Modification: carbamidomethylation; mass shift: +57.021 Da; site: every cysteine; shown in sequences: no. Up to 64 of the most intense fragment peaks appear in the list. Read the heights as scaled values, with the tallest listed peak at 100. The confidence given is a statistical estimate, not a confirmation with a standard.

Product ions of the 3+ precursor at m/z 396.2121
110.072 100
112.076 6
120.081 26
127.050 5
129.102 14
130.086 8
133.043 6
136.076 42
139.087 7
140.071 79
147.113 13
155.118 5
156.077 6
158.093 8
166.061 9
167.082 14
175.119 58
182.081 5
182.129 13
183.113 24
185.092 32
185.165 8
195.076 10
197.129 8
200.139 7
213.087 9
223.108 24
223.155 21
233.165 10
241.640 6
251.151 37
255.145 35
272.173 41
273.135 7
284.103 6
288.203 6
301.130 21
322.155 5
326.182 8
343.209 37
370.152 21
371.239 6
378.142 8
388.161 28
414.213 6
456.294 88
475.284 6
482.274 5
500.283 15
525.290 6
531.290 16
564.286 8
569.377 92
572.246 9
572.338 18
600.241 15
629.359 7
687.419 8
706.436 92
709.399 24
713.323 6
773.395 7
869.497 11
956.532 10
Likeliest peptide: ETSYHLLAPR - very strong
PTMs: none
Monoisotopic mass: 1185.6142 Da
Error: +0.2 ppm
Intensity explained: 61%
Backbone bonds with an ion: 8 of 9
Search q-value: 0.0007
Neutral mass: 1185.614 Da
Residues whose order the peaks leave open: E1-T2
Fragment ions: y1 (175.12); y2 (272.17); y3 (343.21); y4 (456.29); y5 (569.38); y6 (706.44); y7 (869.50); y8 (956.53); y1-NH3 (158.09); y2-NH3 (255.15); y3-NH3 (326.18); b2-H2O (213.09); b5-H2O (600.24); b6-H2O (713.32); internal-HL-CO (223.16); internal-HL (251.15); internal-YH-CO (273.14); internal-YH (301.13); internal-SYH-H2O (370.15); internal-SYH (388.16); internal-YHL (414.21); immonium H (110.07); immonium Y (136.08)

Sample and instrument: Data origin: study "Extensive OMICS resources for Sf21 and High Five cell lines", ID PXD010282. Species in the dataset: Spodoptera frugiperda and Trichoplusia ni. The sample: strain: Sf21; material: cells; extract: tryptic peptides, high pH reversed-phase prefractionated; method: MaxQuant Andromeda peak list, HCD FTMS. Proteolytic enzyme: trypsin. Note that fragments of known charge are reported as if singly charged.